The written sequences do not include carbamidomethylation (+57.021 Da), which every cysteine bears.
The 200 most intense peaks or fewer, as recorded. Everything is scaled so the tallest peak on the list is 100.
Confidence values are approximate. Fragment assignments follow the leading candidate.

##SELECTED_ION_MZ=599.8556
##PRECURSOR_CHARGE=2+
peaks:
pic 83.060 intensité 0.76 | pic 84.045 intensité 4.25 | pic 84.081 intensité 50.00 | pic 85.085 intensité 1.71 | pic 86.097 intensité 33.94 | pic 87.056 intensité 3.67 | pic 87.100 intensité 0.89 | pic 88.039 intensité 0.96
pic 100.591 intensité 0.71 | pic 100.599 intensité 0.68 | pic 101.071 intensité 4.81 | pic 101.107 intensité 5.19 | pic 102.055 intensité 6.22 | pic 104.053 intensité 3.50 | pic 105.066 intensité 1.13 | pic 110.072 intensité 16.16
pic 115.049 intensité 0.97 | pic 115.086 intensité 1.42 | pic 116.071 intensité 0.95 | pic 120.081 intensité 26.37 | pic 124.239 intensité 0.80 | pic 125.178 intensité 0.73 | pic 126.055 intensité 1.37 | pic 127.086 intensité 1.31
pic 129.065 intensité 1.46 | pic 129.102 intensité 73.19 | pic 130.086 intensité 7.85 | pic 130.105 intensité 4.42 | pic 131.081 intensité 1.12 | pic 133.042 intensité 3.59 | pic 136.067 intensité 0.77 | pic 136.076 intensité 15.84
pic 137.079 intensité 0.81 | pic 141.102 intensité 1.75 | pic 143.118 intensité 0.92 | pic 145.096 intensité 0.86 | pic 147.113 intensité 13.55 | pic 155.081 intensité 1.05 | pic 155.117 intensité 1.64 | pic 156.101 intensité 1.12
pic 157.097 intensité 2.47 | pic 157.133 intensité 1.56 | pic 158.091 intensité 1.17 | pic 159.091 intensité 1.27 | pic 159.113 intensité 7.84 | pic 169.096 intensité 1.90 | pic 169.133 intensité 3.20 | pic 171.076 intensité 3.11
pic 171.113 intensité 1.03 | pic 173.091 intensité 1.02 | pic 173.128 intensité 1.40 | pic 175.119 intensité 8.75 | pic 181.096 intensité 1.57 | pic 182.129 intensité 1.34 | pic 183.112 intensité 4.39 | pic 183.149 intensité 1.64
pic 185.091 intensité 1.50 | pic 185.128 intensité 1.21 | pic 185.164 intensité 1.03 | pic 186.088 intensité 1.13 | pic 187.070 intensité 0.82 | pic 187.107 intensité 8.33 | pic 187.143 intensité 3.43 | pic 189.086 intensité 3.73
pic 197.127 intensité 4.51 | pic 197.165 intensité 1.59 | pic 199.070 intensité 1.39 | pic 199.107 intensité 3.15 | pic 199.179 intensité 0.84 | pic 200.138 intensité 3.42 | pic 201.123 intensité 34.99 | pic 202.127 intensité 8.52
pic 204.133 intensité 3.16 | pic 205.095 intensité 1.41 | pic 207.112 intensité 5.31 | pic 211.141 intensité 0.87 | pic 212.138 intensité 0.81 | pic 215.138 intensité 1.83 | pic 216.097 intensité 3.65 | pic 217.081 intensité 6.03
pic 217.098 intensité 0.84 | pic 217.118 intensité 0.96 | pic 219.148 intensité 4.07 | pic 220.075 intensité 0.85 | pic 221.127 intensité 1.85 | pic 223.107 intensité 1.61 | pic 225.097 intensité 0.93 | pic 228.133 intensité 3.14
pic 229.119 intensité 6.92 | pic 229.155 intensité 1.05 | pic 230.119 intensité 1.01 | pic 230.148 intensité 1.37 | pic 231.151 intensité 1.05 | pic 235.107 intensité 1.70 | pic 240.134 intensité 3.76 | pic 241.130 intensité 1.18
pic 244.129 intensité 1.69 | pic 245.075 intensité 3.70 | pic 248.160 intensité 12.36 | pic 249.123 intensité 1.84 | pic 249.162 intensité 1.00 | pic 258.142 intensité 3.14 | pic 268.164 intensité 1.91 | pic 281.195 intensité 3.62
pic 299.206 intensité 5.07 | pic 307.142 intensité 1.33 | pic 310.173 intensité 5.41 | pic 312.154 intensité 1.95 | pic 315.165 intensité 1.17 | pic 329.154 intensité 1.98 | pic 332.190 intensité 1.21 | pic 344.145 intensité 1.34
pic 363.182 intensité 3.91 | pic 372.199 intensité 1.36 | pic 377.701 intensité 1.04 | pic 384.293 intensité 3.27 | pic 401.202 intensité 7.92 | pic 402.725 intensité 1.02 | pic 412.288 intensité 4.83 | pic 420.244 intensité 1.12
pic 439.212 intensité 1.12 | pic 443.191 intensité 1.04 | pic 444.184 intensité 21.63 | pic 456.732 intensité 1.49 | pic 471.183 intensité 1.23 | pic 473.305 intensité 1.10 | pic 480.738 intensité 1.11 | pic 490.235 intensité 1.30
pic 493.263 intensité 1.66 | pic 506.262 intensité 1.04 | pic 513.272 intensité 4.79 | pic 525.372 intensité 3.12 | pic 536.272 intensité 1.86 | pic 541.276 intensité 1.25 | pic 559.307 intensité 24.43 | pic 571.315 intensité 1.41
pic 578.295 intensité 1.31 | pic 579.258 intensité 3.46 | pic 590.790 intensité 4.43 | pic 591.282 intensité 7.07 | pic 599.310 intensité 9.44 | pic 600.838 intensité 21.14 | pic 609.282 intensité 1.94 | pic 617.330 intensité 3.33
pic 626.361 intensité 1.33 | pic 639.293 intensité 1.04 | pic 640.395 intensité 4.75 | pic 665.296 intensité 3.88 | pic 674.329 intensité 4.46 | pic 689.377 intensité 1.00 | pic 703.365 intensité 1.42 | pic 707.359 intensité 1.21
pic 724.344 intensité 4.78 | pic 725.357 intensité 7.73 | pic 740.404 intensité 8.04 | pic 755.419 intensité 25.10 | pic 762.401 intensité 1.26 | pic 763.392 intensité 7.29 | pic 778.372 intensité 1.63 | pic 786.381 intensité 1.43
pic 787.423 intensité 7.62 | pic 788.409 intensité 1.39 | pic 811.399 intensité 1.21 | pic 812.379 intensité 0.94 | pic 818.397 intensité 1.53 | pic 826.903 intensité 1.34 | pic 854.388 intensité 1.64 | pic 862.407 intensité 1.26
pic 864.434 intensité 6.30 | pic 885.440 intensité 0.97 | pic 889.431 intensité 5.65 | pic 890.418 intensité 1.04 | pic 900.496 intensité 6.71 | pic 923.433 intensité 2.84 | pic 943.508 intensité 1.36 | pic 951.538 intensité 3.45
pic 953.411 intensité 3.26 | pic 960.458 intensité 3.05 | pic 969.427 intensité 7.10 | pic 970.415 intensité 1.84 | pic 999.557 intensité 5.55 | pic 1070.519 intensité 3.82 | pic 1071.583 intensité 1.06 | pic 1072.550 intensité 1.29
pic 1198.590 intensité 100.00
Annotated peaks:
- y1 +K, 147.113
- y2 +T, 248.160
- y3 +D, 363.182
- y5 +PV, 559.307
- y6 +D, 674.329
- y7 +I, 787.423
- y8 +I, 900.496
- y9 +V, 999.557
- b2 +KA, 200.138
- b3 +V, 299.206
- b4 +I, 412.288
- b5 +I, 525.372
- b6 +D, 640.395
- b9 +PVD, 951.538
- y1-H2O, 129.102
- y1-NH3, 130.086
- y2-H2O, 230.148
- y6-NH3^2+, 329.154
- b2-H2O, 182.129
- b2-NH3, 183.112
- b3-H2O, 281.195
- a1, 101.107
- a4, 384.293
- internal DPV, 312.154
- immonium K-NH3, 84.081
- immonium L/I, 86.097
- immonium D, 88.039
- immonium K-NH3 isotope, 85.085
- immonium L/I isotope, 87.100
- y1-H2O isotope, 130.105
- y2 isotope, 249.162
Sequence: KAVIIDPVDTK
Est. probability: 99%
Mods: none; Formula: C54H95N13O17; Calculated mass: 1197.6969 Da; Share of listed intensity explained: 33%; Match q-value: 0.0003; Species: Nematostella vectensis; Observed mass: 1197.697 Da; Residues whose order the peaks leave open: K1-A2, P7-V8

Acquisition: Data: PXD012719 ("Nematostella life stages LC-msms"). In terms of species, the sample is from Nematostella vectensis. The sample was digested using trypsin. Spectra were acquired on Q Exactive. Where isotope peaks gave a fragment's charge, it was converted to its singly charged m/z.